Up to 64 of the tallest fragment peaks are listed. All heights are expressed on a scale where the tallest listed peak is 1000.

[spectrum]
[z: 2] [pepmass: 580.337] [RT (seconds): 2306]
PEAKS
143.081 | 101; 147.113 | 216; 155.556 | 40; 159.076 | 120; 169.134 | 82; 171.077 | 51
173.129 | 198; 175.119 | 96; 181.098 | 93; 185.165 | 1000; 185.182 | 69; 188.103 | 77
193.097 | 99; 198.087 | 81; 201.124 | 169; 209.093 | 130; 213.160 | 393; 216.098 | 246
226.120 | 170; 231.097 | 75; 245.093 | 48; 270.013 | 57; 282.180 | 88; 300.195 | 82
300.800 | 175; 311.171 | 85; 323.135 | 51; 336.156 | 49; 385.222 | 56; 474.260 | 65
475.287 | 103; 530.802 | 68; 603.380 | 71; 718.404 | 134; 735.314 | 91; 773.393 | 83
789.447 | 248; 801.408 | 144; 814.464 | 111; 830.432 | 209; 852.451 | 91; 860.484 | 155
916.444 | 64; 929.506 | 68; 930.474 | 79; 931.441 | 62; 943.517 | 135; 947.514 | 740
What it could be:
1) VLSAADKTNIK | 0.99
PTMs: none; Explained intensity: 64%; Bonds covered: 8 of 10; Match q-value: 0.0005; Neutral mass: 1158.659 Da
Annotated peaks:
  143.081 internal AA
  147.113 y1
  159.076 internal SA
  173.129 internal LS-CO
  185.165 a2
  188.103 internal TN-CO
  198.087 internal TN-H2O
  201.124 internal LS
  213.160 b2
  216.098 internal TN
  282.180 b3-H2O
  300.195 b3
  474.260 y9^2
  475.287 y4
  530.802 y10^2
  603.380 y5
  718.404 y6
  789.447 y7
  860.484 y8
  929.506 y9-H2O
  947.514 y9

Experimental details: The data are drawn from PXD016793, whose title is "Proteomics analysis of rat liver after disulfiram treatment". The biological source of the sample is Rattus norvegicus. enzyme=trypsin. The fragmentation method was HCD, and the measurements were made on Q Exactive.